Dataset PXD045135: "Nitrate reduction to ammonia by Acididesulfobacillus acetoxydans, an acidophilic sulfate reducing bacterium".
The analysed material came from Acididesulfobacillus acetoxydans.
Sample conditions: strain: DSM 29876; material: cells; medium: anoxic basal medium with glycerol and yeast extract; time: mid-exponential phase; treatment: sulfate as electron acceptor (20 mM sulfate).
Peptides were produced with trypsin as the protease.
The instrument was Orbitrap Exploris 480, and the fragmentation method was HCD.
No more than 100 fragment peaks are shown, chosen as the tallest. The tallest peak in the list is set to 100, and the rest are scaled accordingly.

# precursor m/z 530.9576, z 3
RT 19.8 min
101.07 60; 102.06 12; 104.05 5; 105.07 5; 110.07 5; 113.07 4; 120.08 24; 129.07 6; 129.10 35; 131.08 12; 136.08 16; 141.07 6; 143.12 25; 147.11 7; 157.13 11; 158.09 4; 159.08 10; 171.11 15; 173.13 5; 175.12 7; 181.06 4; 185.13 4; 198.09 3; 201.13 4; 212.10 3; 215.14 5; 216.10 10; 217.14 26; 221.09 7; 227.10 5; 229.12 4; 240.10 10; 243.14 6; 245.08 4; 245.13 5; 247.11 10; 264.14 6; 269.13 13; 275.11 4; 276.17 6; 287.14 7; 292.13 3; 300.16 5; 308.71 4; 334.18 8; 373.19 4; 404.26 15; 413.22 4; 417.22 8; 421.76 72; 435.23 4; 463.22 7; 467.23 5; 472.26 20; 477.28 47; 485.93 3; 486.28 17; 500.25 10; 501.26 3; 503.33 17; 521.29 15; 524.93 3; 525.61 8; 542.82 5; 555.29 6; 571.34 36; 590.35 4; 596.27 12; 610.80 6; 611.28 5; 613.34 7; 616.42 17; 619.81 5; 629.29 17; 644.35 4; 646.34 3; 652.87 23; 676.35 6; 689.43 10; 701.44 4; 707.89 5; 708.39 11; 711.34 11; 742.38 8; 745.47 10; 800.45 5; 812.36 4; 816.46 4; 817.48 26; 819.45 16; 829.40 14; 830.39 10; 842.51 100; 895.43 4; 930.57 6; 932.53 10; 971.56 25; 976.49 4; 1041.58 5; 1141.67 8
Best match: ASQYGIEPELVKTR (prob. 0.99)
PTMs: none
Precursor error: +6.1 ppm
Matched intensity: 58%
Source protein: Uncharacterized protein (DEACI_1577, A0A8S0WN10)
Organism: Acididesulfobacillus acetoxydans
Precursor neutral mass: 1589.851 Da
Order not fixed by the main ion series: A1-S2
Assigned peaks: imm Q at 101.07, imm E at 102.06, a2 at 131.08, imm Y at 136.08, b2-H2O at 141.07, GI-CO internal at 143.12, y1-NH3 at 158.09, b2 at 159.08, GI internal at 171.11, y1 at 175.12, SQ-H2O internal at 198.09, IE-CO internal at 215.14, SQ internal at 216.10, YG internal at 221.09, EP internal at 227.10, IE internal at 243.14, QY-CO internal at 264.14, b3-H2O at 269.13, y2 at 276.17, b3 at 287.14, QY internal at 292.13, GIE internal at 300.16, y5++ at 308.71, YGI internal at 334.18, y3 at 404.26, y7++ at 421.76, YGIE internal at 463.22, y8-H2O++ at 477.28, y8++ at 486.28, y4 at 503.33, y9++ at 542.82, y10++ at 571.34, y5 at 616.42, y11-NH3++ at 644.35, y11++ at 652.87, y12-H2O++ at 707.89, y12-NH3++ at 708.39, y6 at 745.47, y7 at 842.51, y8 at 971.56, y10 at 1141.67
Probable co-eluting peptide: MIQVQTTLK, charge 2, m/z 531.31; its peaks: y1 at 147.11, b2 at 245.13, b4 at 472.26, y5 at 590.35, y6 at 689.43, y7 at 817.48, y8 at 930.57